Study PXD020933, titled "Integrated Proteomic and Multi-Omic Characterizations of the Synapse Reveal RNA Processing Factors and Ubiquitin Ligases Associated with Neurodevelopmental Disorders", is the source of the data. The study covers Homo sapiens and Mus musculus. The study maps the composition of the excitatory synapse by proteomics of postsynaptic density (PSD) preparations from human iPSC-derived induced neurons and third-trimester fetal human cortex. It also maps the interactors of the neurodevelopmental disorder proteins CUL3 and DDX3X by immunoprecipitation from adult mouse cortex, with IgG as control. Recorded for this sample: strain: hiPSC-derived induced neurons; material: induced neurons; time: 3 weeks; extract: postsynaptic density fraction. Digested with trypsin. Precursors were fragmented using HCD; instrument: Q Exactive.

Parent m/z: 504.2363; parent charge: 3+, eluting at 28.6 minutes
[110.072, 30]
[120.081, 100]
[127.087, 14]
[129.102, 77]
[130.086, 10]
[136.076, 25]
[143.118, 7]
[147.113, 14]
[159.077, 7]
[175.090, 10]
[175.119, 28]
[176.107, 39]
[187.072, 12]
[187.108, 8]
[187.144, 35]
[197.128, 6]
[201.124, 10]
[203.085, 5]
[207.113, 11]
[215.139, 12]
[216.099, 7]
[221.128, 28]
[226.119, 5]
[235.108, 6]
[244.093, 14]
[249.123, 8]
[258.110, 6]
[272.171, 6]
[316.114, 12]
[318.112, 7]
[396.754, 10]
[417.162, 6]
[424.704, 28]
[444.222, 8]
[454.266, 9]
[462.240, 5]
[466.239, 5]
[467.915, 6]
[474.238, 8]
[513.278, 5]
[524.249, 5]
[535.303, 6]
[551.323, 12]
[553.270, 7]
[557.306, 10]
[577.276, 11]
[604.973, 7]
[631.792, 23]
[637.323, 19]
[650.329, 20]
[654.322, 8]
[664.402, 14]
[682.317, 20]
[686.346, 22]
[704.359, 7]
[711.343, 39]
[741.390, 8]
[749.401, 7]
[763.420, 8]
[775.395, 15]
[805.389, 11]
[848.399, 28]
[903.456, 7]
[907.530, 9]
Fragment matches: y1 175.119, y4 466.239, y5 553.270, y6 654.322, y7 711.343, y8 848.399, y8++ 424.704, y9++ 474.238, y12++ 631.792, y13++ 682.317, b2 249.123, a2 221.128, int(GEE) 316.114, int(TGEE) 417.162, Imm-H 110.072, Imm-F 120.081
Match: FTGEEVHGTSGSFR - secure
Mods: none
Formula: C65H95N19O23
Calculated monoisotopic mass: 1509.6848 Da
Precursor error: +1.5 ppm
Backbone bonds with an ion: 9 of 13